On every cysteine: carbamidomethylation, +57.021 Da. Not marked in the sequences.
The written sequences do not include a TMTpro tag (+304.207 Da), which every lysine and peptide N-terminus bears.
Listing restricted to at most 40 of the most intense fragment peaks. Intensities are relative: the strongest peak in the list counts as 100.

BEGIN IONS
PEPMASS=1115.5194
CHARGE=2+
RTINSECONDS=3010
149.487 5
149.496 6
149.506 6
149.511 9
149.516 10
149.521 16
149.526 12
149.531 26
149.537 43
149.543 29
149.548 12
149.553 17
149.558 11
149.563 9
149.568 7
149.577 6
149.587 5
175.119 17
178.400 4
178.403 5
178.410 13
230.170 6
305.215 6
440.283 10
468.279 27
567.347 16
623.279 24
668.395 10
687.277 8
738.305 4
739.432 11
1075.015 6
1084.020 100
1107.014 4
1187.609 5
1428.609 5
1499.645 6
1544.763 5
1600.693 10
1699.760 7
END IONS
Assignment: YVTAFNGELEDYM[Oxidation]SDR
Certainty: probable, 90%
Elemental formula: C91[13C]7H145N21[15N]2O34S | Monoisotopic mass: 2229.0221 Da | Matched intensity: 25% | Bonds covered: 6 of 15 | Organism: Homo sapiens
Ions assigned: 175.12 (y_1); 305.22 (cleaved tag); 440.28 (a_1); 468.28 (b_1); 567.35 (b_2); 623.28 (y_5-CH4SO); 668.40 (b_3); 687.28 (y_5); 738.31 (y_6-CH4SO); 739.43 (b_4); 1107.01 (prec-NH3++)

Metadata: Sample: Homo sapiens. The peptides come from proteins digested with trypsin. The mass spectrometer used was Orbitrap Fusion Lumos, with HCD as the fragmentation method.